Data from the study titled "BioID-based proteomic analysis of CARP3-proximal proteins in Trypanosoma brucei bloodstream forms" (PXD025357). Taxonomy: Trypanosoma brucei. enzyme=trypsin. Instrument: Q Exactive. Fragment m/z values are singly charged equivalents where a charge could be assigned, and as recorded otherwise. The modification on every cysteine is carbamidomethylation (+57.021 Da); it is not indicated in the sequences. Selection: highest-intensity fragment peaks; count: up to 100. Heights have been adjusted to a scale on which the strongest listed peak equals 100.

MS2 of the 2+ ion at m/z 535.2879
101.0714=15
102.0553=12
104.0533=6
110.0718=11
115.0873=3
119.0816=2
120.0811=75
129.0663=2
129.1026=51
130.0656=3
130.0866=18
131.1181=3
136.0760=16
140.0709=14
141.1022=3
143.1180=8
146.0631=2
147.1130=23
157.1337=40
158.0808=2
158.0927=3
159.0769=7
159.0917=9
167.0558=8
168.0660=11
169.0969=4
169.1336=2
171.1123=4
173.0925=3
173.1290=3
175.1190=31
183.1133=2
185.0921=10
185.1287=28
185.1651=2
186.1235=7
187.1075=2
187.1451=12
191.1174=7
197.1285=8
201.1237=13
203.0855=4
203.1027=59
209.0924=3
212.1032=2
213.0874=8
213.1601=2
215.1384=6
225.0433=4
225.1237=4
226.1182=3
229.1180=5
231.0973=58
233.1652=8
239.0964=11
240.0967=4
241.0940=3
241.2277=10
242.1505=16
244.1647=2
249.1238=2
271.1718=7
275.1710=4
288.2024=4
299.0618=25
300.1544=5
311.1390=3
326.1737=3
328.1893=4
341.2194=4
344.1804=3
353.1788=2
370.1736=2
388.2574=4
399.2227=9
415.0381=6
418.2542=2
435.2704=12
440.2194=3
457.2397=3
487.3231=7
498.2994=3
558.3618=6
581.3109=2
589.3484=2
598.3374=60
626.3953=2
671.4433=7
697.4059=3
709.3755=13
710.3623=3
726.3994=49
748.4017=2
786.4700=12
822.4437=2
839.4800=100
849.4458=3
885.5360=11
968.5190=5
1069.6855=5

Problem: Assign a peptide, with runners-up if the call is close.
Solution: TELQYFLR (firm, 99%)

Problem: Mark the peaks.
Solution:
- 101.0714: imm. Q
- 102.0553: imm. E
- 120.0811: imm. F
- 136.0760: imm. Y
- 158.0927: y1-17
- 175.1190: y1
- 203.1027: a2
- 213.0874: b2-18
- 231.0973: b2
- 242.1505: int LQ
- 288.2024: y2
- 311.1390: int YF
- 326.1737: b3-18
- 344.1804: b3
- 435.2704: y3
- 581.3109: y4-17
- 598.3374: y4
- 726.3994: y5
- 822.4437: y6-17
- 839.4800: y6
- 968.5190: y7

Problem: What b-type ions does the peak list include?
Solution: b2 and b3.